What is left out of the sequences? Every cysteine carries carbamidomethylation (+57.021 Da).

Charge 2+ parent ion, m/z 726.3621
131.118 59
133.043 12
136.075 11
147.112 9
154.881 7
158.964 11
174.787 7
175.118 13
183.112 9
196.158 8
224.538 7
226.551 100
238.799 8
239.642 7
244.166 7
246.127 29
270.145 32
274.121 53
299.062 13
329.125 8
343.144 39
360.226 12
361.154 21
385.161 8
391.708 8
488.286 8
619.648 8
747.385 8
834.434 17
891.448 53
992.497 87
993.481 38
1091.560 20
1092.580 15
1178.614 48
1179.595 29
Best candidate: LCSVTGSTSAQNVK (very high, 99%)
Mods: only the fixed ones | Elemental formula: C58H102N18O23S | Calculated monoisotopic mass: 1450.7086 Da | Mass error: +0.7 ppm | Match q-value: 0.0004 | Residues the ladder does not order: L1-C2, T8-A10, N12-V13
Annotated peaks:
147.112: y1
360.226: y3
488.286: y4
747.385: y7
834.434: y8
891.448: y9
992.497: y10
1091.560: y11
1178.614: y12
274.121: b2
361.154: b3
343.144: b3-H2O
246.127: a2
133.043: Imm-C(cam)

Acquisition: Sample details: material: tomb wall material. Digestion protease: trypsin. Analysis was carried out on Orbitrap Exploris 480.